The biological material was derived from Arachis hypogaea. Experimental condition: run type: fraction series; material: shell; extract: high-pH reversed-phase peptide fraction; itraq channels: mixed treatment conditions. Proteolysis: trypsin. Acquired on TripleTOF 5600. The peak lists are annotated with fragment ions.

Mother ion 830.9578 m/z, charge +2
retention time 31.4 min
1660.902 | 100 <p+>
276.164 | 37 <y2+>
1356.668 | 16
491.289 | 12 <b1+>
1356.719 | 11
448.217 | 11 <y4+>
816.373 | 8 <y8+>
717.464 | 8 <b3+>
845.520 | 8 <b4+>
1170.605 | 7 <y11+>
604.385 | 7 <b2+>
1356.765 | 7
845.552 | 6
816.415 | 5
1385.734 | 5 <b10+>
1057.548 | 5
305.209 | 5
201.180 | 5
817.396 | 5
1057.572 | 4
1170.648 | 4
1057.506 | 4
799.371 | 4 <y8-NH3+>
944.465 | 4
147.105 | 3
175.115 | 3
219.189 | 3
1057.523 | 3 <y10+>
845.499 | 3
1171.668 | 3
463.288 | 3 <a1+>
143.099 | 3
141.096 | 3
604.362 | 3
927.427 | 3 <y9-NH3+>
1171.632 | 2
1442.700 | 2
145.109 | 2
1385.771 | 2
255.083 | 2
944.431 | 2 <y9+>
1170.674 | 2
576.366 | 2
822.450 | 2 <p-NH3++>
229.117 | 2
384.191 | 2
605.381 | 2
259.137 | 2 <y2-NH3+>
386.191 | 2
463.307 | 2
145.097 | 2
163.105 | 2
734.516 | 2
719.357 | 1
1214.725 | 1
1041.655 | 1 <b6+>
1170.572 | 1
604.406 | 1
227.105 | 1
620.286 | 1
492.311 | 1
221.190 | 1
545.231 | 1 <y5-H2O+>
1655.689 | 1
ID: [iTRAQ8plex]-WLLQPVGDGDTR 0.99
Precursor mass error: +7.4 ppm
Intensity explained: 61%
Cleavages seen: 7 of 11
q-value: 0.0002